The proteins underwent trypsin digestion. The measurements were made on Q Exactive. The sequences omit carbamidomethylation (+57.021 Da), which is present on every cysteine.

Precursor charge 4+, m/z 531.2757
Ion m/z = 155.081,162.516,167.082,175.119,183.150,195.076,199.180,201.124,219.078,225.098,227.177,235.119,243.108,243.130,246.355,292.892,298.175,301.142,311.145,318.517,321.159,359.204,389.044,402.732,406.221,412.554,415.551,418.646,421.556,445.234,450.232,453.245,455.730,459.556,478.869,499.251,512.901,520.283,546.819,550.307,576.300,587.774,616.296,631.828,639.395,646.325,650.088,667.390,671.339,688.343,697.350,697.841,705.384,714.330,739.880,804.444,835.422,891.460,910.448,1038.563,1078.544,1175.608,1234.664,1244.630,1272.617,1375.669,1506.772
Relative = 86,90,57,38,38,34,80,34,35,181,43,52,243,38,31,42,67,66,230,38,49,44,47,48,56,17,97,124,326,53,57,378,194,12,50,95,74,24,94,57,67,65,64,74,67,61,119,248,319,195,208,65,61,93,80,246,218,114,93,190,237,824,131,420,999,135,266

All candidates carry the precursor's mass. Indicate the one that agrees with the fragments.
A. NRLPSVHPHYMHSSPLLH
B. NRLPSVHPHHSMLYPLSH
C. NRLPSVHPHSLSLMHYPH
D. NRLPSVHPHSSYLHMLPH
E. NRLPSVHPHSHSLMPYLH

NRLPSVHPHHSMLYPLSH, listed as B.

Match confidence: 99%
Assigned peaks: b10 (1175.608), b11-H2O (1244.630), y4 (453.245), b11^3+ (421.556), b13 (1506.772), b6 (667.390), b7 (804.444), y2 (243.108), b14^2+ (835.422), b12^2+ (697.350), b12-H2O^2+ (688.343), b9 (1038.563), y2-H2O (225.098), b12-H2O (1375.669), b11^2+ (631.828), a6 (639.395), int(LPS) (298.175), b5-H2O (550.307), int(HP) (235.119), b7^2+ (402.732), int(SM) (219.078), int(LS) (201.124)